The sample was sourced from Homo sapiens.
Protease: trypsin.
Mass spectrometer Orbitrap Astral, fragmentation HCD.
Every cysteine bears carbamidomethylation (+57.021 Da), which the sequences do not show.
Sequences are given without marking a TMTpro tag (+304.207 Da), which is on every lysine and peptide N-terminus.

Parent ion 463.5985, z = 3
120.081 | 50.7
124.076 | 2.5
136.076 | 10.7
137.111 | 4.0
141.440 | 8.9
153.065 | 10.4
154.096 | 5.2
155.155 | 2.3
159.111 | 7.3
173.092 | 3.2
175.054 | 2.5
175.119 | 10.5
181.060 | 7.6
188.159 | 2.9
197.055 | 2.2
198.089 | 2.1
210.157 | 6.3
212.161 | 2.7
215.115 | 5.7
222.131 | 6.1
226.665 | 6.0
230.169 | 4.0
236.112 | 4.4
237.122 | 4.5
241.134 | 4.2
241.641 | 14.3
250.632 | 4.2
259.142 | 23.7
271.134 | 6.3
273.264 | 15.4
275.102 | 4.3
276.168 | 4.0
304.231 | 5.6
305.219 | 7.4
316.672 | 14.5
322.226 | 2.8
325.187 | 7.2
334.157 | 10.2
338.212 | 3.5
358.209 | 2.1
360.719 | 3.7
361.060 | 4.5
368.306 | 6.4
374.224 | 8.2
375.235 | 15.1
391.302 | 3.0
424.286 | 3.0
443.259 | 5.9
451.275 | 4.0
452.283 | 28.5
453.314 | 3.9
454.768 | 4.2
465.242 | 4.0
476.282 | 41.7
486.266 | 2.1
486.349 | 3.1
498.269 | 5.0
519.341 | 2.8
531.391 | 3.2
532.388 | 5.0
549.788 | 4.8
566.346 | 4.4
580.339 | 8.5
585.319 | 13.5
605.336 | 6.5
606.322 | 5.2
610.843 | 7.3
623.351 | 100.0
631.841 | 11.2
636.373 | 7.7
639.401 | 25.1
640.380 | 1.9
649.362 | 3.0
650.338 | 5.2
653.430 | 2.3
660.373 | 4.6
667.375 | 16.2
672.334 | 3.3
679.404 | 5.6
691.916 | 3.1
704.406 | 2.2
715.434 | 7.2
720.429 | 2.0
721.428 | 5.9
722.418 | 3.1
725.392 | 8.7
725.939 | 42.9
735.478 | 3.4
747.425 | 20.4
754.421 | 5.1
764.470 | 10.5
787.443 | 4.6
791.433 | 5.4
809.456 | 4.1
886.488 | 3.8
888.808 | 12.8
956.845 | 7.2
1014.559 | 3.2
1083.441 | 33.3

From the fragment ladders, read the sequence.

The precursor at m/z 463.5985 with charge 3+ has a neutral mass of 1387.774 Da.

The y-ion series, read from the C-terminus, with a start of 19.018 (water plus a proton):
y1 175.119: +156.101 = R
y2 276.168: +101.049 = T
y3 375.235: +99.067 = V
y4 476.282: +101.047 = T
y5 623.351: +147.069 = F
y6 722.418: +99.067 = V
y7 809.456: +87.038 = S
MH+ - last y ion: 579.32 = a mass that would fit F + Q, after taking off the terminal +304.21

The b series is read from the N-terminus and starts from a proton (1.007):
b1 452.283: +451.276 = F with the terminal +304.21
b2 580.339: +128.056 = Q
b3 667.375: +87.036 = S
b(n) 1014.559: +347.184 = residues left unassigned
The gap from the last b ion to the whole peptide (MH+, less water) is 356.21, which corresponds to residues left unassigned

The peptide FQSVFTVTR is the match, with a theoretical mass of 1387.778 Da.

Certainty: 0.99
Interpreted peaks: 175.119 y1; 276.168 y2; 375.235 y3; 476.282 y4; 623.351 y5; 722.418 y6; 809.456 y7; 452.283 b1; 580.339 b2; 667.375 b3; 1014.559 b6; 259.142 y2-NH3; 358.209 y3-NH3; 605.336 y5-H2O; 606.322 y5-NH3; 704.406 y6-H2O; 791.433 y7-H2O; 649.362 b3-H2O; 650.338 b3-NH3; 424.286 a1; 120.081 immonium F